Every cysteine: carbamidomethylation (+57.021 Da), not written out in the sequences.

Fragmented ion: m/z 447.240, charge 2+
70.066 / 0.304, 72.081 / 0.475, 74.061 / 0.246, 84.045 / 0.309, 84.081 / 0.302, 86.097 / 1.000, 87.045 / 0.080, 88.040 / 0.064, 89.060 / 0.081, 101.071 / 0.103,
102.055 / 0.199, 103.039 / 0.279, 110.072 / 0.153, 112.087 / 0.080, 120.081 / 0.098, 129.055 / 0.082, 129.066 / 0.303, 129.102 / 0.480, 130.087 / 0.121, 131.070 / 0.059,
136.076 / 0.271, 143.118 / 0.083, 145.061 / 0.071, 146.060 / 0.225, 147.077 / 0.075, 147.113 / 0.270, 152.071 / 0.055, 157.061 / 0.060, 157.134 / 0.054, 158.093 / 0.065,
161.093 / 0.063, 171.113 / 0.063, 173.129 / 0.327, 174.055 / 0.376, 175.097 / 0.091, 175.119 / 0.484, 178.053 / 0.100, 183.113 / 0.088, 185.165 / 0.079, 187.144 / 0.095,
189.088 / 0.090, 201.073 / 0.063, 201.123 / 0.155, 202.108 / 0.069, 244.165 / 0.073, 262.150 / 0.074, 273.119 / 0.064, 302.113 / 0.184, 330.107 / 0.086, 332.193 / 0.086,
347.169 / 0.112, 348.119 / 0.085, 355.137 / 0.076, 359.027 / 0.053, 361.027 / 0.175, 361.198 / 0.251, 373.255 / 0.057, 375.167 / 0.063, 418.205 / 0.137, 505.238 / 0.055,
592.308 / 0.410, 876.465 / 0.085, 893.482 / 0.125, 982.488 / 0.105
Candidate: ISTPYNAK (0.95)
Formula: C40H64N10O13; Calculated monoisotopic mass: 892.4654 Da; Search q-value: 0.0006; Protein match: Serine/threonine-protein kinase STE20 (STE20, Q03497); Species: Saccharomyces cerevisiae; Neutral mass: 892.465 Da; Residues the ladder does not order: I1-S2, P4-Y5, N6-A7
Labelled peaks: 70.066 (imm. P) | 74.061 (imm. T) | 84.081 (imm. K-NH3) | 86.097 (imm. L/I) | 129.102 (y1-H2O) | 130.087 (y1-NH3) | 136.076 (imm. Y) | 147.113 (y1) | 173.129 (a2) | 183.113 (b2-H2O) | 201.123 (b2) | 332.193 (y3) | 375.167 (PYN internal) | 592.308 (y5)

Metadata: The study covers Chlamydomonas reinhardtii and Saccharomyces cerevisiae. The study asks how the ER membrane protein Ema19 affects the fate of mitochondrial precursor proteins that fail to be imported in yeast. Sample details: material: cell lysate; medium: full medium with 2% glucose; extract: GFP-Trap co-immunoprecipitation, on-bead tryptic digest. Proteolytic enzyme: trypsin. The measurements were made on Q Exactive HF. Note that fragments of known charge are reported as if singly charged.